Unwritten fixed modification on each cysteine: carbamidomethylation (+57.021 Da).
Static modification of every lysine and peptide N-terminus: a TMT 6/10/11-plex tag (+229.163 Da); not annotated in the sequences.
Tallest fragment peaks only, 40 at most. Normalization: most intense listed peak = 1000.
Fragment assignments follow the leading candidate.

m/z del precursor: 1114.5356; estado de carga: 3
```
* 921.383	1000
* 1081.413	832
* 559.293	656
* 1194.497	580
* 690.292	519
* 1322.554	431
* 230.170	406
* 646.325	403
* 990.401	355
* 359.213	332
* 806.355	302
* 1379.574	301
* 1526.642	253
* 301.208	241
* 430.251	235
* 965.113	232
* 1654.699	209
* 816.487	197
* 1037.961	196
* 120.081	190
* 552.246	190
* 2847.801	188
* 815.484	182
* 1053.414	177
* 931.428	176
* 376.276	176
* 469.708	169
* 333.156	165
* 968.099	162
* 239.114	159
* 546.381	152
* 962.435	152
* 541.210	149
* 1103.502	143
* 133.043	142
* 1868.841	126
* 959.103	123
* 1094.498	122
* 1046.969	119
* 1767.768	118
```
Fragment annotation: {"359.213": "b1+ +E", "430.251": "b2+ +A", "559.293": "b3+ +E", "646.325": "b4+ +S", "806.355": "b5+ +C", "921.383": "b6+ +D", "1081.413": "b7+ +C", "1194.497": "b8+ +L", "1322.554": "b9+ +Q", "1379.574": "b10+ +G", "1526.642": "b11+ +F", "1654.699": "b12+ +Q", "1868.841": "b14+ +LT", "1046.969": "b16++ +HS", "1103.502": "b17++ +L", "1037.961": "b16-H2O++", "1094.498": "b17-H2O++", "1053.414": "a7+", "239.114": "internal TH", "333.156": "internal QGF", "120.081": "Imm-F", "133.043": "Imm-C(cam)", "230.170": "tag ion"}
Peptide call: EAESCDCLQGFQLTHSLGGGTGSGM[+15.9949]GTLLI
Assignment confidence: tentative
Could also be: EAESCDCLQGFQLTHSLGGGTGSGM[+15.9949]GTLLL (tentative)
The I/L forms fit the peaks equally well.
Neutral mass: 3340.585 Da

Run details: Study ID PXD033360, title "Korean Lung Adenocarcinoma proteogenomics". The biological source of the sample is Homo sapiens. Sample conditions: material: lung tissue; clinical group: never-smoker lung adenocarcinoma without EGFR or ALK alteration; extract: tryptic peptides, high-pH reversed-phase fraction, global proteome; fraction: 11. Protein digestion was performed with trypsin. Acquisition: HCD on Q Exactive.